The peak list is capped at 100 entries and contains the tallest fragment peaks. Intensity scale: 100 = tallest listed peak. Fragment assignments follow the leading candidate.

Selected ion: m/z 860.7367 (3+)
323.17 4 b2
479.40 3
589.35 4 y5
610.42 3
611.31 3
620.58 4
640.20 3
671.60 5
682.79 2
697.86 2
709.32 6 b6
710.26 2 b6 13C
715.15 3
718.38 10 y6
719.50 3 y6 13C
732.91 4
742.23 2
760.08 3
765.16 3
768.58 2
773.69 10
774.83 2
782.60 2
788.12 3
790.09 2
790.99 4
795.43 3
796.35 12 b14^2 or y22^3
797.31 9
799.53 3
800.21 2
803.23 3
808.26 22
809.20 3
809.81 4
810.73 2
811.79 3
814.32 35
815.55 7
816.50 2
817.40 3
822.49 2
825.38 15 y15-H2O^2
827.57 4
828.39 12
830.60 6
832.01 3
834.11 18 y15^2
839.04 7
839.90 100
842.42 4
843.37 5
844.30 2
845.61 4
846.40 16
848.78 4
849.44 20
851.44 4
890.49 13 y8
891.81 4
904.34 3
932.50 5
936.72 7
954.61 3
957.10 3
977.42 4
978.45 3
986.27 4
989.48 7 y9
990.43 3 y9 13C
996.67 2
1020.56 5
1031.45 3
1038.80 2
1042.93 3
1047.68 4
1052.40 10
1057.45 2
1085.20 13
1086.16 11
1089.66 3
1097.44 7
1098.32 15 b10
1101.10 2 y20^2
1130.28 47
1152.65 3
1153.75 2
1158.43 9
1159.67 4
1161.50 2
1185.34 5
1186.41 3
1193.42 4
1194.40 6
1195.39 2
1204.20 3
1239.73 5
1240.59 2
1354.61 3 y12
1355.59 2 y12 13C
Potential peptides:
#1 [Carbamidomethyl]-HQGVMVGM[Oxidation]GQKDSYVGDEAQSKR (weak, 50%)
#2 H[Carbamidomethyl]QGVMVGM[Oxidation]GQKDSYVGDEAQSKR (very weak, 35%)
These differ only in where the modification sits.
Measured neutral mass: 2579.188 Da

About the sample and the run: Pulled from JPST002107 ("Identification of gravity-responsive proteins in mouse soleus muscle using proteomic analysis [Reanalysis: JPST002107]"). The sample material stems from Mus musculus. Soleus muscle proteins, apparently split into soluble and insoluble fractions, tryptic digestion, LC-MS/MS data-dependent acquisition on LTQ Orbitrap Elite; Mascot search against UniProt, 1% FDR; label-free quantification in Progenesis. Sample conditions: strain: C57BL/6J; material: soleus muscle; treatment: hindlimb unloading. Digest: trypsin. Recorded on LTQ Orbitrap Elite. Fragment masses are of low resolution, good to about 0.5 m/z.